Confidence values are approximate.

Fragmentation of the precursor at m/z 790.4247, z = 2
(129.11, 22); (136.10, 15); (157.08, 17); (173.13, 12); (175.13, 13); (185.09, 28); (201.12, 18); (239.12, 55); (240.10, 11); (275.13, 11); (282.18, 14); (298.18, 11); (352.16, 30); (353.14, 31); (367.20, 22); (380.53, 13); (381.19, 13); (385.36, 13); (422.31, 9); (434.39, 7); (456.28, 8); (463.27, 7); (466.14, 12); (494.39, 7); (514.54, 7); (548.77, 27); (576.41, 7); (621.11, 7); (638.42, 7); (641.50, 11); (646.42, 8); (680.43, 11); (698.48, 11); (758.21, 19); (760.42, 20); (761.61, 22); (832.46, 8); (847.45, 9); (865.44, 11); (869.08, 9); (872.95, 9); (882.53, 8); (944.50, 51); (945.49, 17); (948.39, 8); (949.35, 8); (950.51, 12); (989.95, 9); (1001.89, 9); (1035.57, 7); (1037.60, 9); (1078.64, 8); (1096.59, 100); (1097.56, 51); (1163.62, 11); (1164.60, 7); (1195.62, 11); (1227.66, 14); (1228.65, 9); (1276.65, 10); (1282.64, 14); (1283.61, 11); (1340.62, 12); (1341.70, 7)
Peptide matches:
* LALSVPTEKFESMK	0.90
Mods: none
Formula: C71H118N16O22S
Precursor mass error: +1.3 ppm
Bonds covered: 6 of 13
Measured neutral mass: 1578.835 Da
Identified fragments: 129.11 is y1-H2O, 157.08 is a2, 185.09 is b2, 298.18 is b3, 367.20 is b4-H2O, 385.36 is b4, 456.28 is a5, 466.14 is b5-H2O, 494.39 is y4, 548.77 is y9^2, 641.50 is y5, 698.48 is y12^2, 1078.64 is y9-H2O, 1096.59 is y9, 1097.56 is y9 M+1, 1195.62 is y10, 1282.64 is y11, 1283.61 is y11 M+1

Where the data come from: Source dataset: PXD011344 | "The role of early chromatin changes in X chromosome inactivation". This sample is of Mus musculus origin. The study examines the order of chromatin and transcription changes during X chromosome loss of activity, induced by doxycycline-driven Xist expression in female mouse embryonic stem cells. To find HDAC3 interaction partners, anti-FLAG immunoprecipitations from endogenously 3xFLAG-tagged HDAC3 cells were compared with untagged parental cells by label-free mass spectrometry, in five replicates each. Sample details: strain: TX1072 female embryonic stem cell line or derived clone; material: embryonic stem cell nuclear extract; extract: anti-FLAG immunoprecipitation, on-bead digest. For digestion, trypsin was used. Acquisition: HCD on Orbitrap Fusion. Fragment m/z values are accurate only to about 0.5.